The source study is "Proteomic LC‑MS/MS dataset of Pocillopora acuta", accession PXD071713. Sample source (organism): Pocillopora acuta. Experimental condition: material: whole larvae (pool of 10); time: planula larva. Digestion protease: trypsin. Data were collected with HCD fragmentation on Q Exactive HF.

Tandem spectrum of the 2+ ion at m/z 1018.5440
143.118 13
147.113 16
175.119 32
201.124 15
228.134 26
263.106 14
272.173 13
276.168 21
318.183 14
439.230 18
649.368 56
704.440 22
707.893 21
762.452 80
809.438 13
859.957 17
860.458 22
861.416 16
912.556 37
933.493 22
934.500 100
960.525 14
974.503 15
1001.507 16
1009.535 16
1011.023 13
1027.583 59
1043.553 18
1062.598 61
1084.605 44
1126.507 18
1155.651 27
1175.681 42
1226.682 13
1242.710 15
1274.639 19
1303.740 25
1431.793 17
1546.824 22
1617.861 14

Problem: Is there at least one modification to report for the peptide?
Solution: No reportable modification.

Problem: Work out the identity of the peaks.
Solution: y1+ (175.119), y2+ (276.168), y3+ (439.230), y5+ (649.368), y6+ (762.452), y8+ (934.500), y9+ (1062.598), y10+ (1175.681), y11+ (1303.740), y12+ (1431.793), y13+ (1546.824), y14+ (1617.861), y14++ (809.438), y15++ (859.957), y16++ (933.493), b3+ (318.183), b8+ (861.416), b9+ (974.503), b12+ (1274.639), y7-NH3+ (860.458), y12-NH3++ (707.893), a2+ (143.118), p-H2O++ (1009.535)

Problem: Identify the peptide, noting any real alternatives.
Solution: {"GLFTADQQLKGDLPIYTR": 0.99}

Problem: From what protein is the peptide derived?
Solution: Protein DD3-3 (PMEA_00019918, A0AAU9XAP8, Pocillopora meandrina), residues 190 to 207; it is shared, with other genes numbering 1.